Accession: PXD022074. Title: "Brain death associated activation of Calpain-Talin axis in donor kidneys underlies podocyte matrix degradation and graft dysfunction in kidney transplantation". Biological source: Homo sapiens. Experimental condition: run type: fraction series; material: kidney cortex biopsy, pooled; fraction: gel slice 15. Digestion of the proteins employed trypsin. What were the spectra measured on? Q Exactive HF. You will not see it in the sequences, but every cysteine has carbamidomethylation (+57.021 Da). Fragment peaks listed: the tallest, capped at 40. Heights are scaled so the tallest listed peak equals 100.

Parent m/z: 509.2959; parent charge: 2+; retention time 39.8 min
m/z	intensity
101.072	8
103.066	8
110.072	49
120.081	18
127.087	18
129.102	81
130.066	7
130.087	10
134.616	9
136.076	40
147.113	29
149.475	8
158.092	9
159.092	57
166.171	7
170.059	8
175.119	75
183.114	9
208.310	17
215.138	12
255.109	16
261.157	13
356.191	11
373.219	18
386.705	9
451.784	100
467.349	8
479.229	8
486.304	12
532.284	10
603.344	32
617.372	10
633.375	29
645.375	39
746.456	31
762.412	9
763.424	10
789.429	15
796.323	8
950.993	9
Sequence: DRLFLPTR
Confidence in the match: firm
Alternatives: nothing close
Modifications: none | Chemical formula: C46H76N14O12 | Calculated mass: 1016.5767 Da | Precursor mass error: +0.5 ppm | Protein's organism: Homo sapiens
Peak assignments:
  175.119 y1
  373.219 y3
  486.304 y4
  633.375 y5
  746.456 y6
  451.784 y7²⁺
  532.284 b4
  645.375 b5
  158.092 y1-NH3
  356.191 y3-NH3
  255.109 b2-NH3
  120.081 imm(F)